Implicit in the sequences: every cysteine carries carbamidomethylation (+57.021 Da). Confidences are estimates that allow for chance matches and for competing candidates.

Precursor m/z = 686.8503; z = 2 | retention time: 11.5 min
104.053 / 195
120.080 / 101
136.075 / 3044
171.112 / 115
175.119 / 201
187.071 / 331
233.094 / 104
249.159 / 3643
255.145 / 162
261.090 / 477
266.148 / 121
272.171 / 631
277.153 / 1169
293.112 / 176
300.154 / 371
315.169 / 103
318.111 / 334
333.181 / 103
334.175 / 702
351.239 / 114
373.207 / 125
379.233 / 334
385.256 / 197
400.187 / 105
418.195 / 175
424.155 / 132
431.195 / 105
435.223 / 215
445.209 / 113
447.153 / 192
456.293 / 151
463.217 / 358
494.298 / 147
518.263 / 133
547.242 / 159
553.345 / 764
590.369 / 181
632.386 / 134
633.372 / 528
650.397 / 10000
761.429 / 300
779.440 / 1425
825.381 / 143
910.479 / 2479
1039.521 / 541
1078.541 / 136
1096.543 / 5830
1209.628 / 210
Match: YLGEMEPPALPR, probability 0.99
PTMs: none
Calculated monoisotopic mass: 1371.6857 Da
Precursor error: +0.3 ppm
Explained intensity: 95%
Bonds covered: 11 of 11
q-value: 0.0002
Measured neutral mass: 1371.686 Da
Annotated peaks:
mz,ion
650.397,y6
1096.543,y10
249.159,a2
136.075,immonium Y
910.479,y8
779.440,y7
277.153,b2
553.345,y5
334.175,b3
272.171,y2
1039.521,y9
633.372,y6-17
261.090,int(EM)
300.154,int(LGE)
463.217,b4
379.233,int(PPAL)
318.111,int(GEM)
187.071,int(GE)
761.429,y7-18
435.223,a4
1209.628,y11
175.119,y1
385.256,y3
104.053,immonium M
447.153,int(GEME)
255.145,y2-17
456.293,y4
1078.541,y10-18
266.148,int(PPA)
171.112,int(LG)
445.209,b4-18
431.195,int(LGEM)
233.094,int(EM-28)

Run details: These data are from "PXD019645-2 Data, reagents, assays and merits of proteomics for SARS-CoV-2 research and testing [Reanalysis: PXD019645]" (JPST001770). Proteins were subjected to digestion with trypsin. The data come from Orbitrap Fusion Lumos.